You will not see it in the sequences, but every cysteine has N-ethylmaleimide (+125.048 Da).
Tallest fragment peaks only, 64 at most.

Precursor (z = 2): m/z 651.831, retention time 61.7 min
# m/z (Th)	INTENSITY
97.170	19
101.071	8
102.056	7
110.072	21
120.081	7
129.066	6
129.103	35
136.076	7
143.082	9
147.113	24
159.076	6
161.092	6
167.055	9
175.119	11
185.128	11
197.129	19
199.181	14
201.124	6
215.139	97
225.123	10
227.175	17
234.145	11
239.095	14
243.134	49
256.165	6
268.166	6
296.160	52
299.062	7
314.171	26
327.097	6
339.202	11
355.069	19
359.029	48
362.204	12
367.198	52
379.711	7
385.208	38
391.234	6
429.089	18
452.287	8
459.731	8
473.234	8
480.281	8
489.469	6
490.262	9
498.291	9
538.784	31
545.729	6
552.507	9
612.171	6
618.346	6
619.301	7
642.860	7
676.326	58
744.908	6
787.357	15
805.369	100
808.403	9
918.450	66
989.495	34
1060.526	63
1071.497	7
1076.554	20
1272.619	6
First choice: EIAAIEGEQQSK
Assignment confidence: 99%
Modifications: none; Formula: C54H91N15O22; Intensity explained: 67%; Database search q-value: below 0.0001; Residues whose order the peaks leave open: E1-I2
Ions assigned: 147.113 y1, 234.145 y2, 362.204 y3, 490.262 y4, 619.301 y5, 676.326 y6, 805.369 y7, 918.450 y8, 459.731 y8(2+), 989.495 y9, 1060.526 y10, 243.134 b2, 314.171 b3, 385.208 b4, 498.291 b5, 129.103 y1-H2O, 473.234 y4-NH3, 787.357 y7-H2O, 225.123 b2-H2O, 296.160 b3-H2O, 367.198 b4-H2O, 480.281 b5-H2O, 102.056 a1, 215.139 a2, 143.082 internal-AA, 185.128 internal-IA, 256.165 internal-IAA, 101.071 imm Q

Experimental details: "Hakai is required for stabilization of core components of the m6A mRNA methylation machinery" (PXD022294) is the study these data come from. Taxonomy: Drosophila melanogaster. Experimental condition: strain: S2R+; material: cells; genotype: control knockdown (lacZ dsRNA). Digestion of the proteins employed trypsin. Spectra from Q Exactive Plus, fragmentation method HCD.